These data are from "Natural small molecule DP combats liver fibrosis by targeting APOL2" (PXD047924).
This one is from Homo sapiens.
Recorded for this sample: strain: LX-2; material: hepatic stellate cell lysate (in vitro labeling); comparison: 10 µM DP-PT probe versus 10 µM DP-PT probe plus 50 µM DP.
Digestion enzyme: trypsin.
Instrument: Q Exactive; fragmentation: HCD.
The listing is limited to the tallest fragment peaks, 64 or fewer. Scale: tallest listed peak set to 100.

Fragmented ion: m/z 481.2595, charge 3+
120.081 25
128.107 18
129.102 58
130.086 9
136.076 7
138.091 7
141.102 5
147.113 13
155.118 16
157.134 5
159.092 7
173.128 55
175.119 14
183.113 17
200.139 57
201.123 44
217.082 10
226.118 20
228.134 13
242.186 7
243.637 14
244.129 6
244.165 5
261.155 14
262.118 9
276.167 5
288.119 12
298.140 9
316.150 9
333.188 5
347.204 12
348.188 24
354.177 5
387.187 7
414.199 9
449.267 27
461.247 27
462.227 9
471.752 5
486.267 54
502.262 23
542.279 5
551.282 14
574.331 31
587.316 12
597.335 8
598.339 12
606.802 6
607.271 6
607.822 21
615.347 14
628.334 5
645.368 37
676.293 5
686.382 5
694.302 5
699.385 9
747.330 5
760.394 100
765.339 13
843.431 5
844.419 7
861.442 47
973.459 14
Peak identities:
y1-H2O	129.102
a2	200.139
y4	486.267
y10++	607.822
y4++	243.637
y9++	551.282
y8	973.459
y2	261.155
y1	147.113
b2	228.134
y5	587.316
y7-NH3++	414.199
y1-NH3	130.086
int. KEE	387.187
y7	844.419
y2-NH3	244.129
y9-H2O++	542.279
Possible identities:
- NLLKEEQTPQNK | firm, 99%
Modifications: none | Intensity explained: 30% | Bonds covered: 8 of 11 | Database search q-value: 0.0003 | Source protein: L-lactate dehydrogenase A chain (LDHA, P00338) | Protein's organism: Homo sapiens | Cleavage: one end was not made by the enzyme